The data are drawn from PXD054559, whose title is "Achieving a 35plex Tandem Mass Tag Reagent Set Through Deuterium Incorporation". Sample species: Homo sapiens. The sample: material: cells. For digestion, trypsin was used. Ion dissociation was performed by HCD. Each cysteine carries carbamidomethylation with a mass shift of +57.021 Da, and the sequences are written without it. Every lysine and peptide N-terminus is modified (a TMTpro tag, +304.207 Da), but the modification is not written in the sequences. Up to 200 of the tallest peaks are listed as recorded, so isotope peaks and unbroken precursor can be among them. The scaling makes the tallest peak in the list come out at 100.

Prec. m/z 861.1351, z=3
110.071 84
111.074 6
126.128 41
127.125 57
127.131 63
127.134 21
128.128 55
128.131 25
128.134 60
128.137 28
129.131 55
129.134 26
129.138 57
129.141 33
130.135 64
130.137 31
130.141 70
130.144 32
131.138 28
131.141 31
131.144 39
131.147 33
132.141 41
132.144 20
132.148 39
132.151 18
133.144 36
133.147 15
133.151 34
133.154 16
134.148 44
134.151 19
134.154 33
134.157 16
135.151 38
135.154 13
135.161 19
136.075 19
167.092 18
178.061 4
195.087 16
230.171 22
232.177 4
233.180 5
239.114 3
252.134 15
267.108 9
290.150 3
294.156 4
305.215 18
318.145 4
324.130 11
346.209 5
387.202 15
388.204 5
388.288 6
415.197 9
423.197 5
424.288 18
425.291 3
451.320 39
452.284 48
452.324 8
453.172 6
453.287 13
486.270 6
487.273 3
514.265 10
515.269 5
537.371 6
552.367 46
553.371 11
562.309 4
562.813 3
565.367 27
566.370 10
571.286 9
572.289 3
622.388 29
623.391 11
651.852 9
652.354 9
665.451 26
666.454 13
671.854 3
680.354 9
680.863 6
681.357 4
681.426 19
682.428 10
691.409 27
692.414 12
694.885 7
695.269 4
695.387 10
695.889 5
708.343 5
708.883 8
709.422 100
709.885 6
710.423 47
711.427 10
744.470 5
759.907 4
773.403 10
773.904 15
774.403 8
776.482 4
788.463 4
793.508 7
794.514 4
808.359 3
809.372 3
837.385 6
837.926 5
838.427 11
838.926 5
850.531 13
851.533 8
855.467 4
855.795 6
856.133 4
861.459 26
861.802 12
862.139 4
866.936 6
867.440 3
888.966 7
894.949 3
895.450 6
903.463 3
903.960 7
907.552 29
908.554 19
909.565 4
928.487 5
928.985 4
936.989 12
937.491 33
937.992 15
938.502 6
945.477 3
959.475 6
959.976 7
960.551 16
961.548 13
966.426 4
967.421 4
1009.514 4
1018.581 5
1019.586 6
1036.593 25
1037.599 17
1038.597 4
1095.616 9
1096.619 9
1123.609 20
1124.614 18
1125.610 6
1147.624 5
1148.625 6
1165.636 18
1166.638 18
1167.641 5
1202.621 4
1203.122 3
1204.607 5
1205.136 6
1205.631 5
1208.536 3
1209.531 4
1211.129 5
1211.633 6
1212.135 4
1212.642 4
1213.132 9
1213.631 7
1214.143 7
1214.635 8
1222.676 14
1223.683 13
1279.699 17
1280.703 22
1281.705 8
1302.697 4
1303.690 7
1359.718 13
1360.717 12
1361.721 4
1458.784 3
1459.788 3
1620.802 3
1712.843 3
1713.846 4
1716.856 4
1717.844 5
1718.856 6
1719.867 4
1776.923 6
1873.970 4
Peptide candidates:
1. FIGSPPGYVGHEEGGQLTK [firm, 99%]
Formula: C105[13C]14H183N25[15N]4O34
Calculated monoisotopic mass: 2580.3833 Da
Mass error: +0.1 ppm
Bonds covered: 16 of 18
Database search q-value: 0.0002
Taxon: Homo sapiens
Measured neutral mass: 2580.383 Da
Ions assigned:
709.422  b4
110.071  imm. H
130.141  reporter ion
130.135  reporter ion
127.131  reporter ion
128.134  reporter ion
127.125  reporter ion
129.138  reporter ion
128.128  reporter ion
129.131  reporter ion
452.284  b1
710.423  b4 13C
552.367  y2
134.148  reporter ion
132.141  reporter ion
126.128  reporter ion
132.148  reporter ion
131.144  reporter ion
451.320  y1
135.151  reporter ion
133.144  reporter ion
133.151  reporter ion
131.147  reporter ion
134.154  reporter ion
129.141  reporter ion
130.144  reporter ion
130.137  reporter ion
131.141  reporter ion
907.552  y6
622.388  b3
128.137  reporter ion
131.138  reporter ion
565.367  b2
691.409  b4-H2O
665.451  y3
129.134  reporter ion
128.131  reporter ion
1036.593  y7
1280.703  b10 13C
127.134  reporter ion
1123.609  b8
132.144  reporter ion
908.554  y6 13C
135.161  reporter ion
136.075  imm. Y
134.151  reporter ion
681.426  a4
167.092  internal GH-CO
1124.614  b8 13C
305.215  tag ion
1166.638  y8 13C
1165.636  y8
132.151  reporter ion
424.288  a1
1279.699  b10
1037.599  y7 13C
195.087  internal GH
134.157  reporter ion
133.154  reporter ion
960.551  b7
133.147  reporter ion
252.134  internal PPG
773.904  b12²⁺ 13C
1222.676  b9
135.154  reporter ion
1223.683  b9 13C
666.454  y3 13C
961.548  b7 13C
453.287  b1 13C
850.531  y5
1359.718  y10
692.414  b4-H2O 13C
936.989  y15²⁺
1360.717  y10 13C
623.391  b3 13C
553.371  y2 13C
324.130  internal GHE
566.370  b2 13C
711.427  b4 13C2
682.428  a4 13C
514.265  internal PPGYV
773.403  b12²⁺
415.197  internal PPGY
1095.616  a8
1096.619  a8 13C
652.354  y9²⁺ 13C
267.108  internal HE
651.852  y9²⁺
571.286  internal PPGYVG
452.324  y1 13C
851.533  y5 13C
1281.705  b10 13C2
774.403  b12²⁺ 13C2
708.883  b11²⁺
1303.690  y9 13C
793.508  y4
111.074  imm. H 13C
1019.586  y7-H2O 13C
1125.610  b8 13C2
895.450  b15²⁺ 13C
537.371  a2
453.172  internal GHEE
1148.625  y8-H2O 13C
1018.581  y7-H2O
515.269  internal PPGYV 13C
1147.624  y8-H2O
837.926  b13²⁺
1167.641  y8 13C2
423.197  internal VGHE
1302.697  y9
1713.846  b14-H2O
294.156  internal VGH
909.565  y6 13C2
788.463  b5-H2O
1038.597  y7 13C2
1361.721  y10 13C2
318.145  internal PGY
776.482  y4-NH3
794.514  y4 13C
671.854  y10-NH3²⁺
1459.788  y11 13C
425.291  a1 13C
572.289  internal PPGYVG 13C
239.114  internal HE-CO
894.949  b15²⁺
1458.784  y11